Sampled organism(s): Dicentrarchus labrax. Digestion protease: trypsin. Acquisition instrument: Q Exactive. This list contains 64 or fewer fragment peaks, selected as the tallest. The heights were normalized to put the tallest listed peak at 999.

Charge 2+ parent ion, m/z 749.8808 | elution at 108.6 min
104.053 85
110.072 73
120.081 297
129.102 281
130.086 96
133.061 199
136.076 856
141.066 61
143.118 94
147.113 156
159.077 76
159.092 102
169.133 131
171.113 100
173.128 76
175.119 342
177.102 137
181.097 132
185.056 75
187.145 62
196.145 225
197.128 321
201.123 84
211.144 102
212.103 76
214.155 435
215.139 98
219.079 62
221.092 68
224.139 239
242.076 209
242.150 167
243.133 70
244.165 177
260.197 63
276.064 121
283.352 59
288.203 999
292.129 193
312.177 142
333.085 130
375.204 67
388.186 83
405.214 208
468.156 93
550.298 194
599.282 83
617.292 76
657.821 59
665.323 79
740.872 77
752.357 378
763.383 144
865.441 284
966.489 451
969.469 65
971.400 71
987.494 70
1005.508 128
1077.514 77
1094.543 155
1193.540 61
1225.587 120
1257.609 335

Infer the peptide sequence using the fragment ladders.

The neutral mass calculated from the precursor m/z 749.8808 and charge 2+ is 1497.747 Da.

y ladder (C-terminus first), start = water + proton (19.018):
y1 175.119: +156.101 = R
y2 288.203: +113.084 = L/I
y4 550.298: +262.095 = a gap consistent with D + F, or M + M
y5 665.323: +115.025 = D
y6 752.357: +87.034 = S
y7 865.441: +113.084 = L/I
y8 966.489: +101.048 = T
y9 1094.543: +128.054 = Q
y10 1257.609: +163.066 = Y
Step from the final y ion to the whole peptide (MH+): 241.15 = a gap consistent with L/I + Q

The b-ion series, read from the N-terminus, with a start of 1.007 (one proton):
b2 242.150: +241.143 = a gap consistent with L/I + Q
b3 405.214: +163.064 = Y

Together the steps give <241.143>YQTLSD<262.095>LR, with each open stretch written as its mass. L is written for L/I.

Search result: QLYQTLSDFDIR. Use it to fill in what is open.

Gap 241.143 -> QL (241.143)
Gap 262.095 -> FD (262.095)
The peptide's calculated mass is 1497.746 Da.

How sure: confident
Marked peaks: 288.203 is y2; 136.076 is Y immonium; 966.489 is y8; 214.155 is a2; 752.357 is y6; 175.119 is y1; 1257.609 is y10; 197.128 is internal TL-H2O; 120.081 is F immonium; 865.441 is y7; 224.139 is b2-H2O; 405.214 is b3; 550.298 is y4; 292.129 is internal YQ; 242.150 is b2; 1094.543 is y9; 215.139 is internal TL; 201.123 is internal LS; 388.186 is b3-NH3; 665.323 is y5; 740.872 is precursor-H2O^2; 1077.514 is y9-NH3; 173.128 is internal LS-CO; 617.292 is b5-NH3; 187.145 is internal TL-CO; 1193.540 is b10-H2O
Looks chimeric with: DC(cam)GYEISMGLMPK, charge 2, m/z 750.83; its peaks: 147.113 is y1; 244.165 is y2; 276.064 is b2; 333.085 is b3; 375.204 is y3; 763.383 is y7; 1005.508 is y9; 1225.587 is y11